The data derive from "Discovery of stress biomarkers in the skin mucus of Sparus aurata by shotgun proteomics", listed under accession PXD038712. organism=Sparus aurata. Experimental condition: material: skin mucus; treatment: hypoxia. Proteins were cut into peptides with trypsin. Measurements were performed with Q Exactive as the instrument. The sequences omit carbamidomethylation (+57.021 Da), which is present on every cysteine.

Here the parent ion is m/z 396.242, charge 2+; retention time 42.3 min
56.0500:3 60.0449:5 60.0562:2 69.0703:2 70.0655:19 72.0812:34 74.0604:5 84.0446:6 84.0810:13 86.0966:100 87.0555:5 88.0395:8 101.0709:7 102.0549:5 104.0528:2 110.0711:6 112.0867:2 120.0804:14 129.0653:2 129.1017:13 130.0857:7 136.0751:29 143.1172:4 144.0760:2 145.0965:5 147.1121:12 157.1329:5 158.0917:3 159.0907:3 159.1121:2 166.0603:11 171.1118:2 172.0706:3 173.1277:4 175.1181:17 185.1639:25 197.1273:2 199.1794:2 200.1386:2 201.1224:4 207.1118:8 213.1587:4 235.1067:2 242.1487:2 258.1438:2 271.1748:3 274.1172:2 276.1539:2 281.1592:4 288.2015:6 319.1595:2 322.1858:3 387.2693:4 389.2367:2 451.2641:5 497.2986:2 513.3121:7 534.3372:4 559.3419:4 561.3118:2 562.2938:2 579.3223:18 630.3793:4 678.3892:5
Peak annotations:
175.1181 y1 +R
387.2693 y3 +LV
534.3372 y4 +F
201.1224 b2 +SL
258.1438 b3 +G
158.0917 y1-17
60.0449 a1
173.1277 a2
72.0812 imm. V
86.0966 imm. L/I
112.0867 imm. R-17
120.0804 imm. F
Top hit: SLGFLVR
Probability: 0.75
Next best: SLGFVLR (0.05)
Neutral mass: 790.469 Da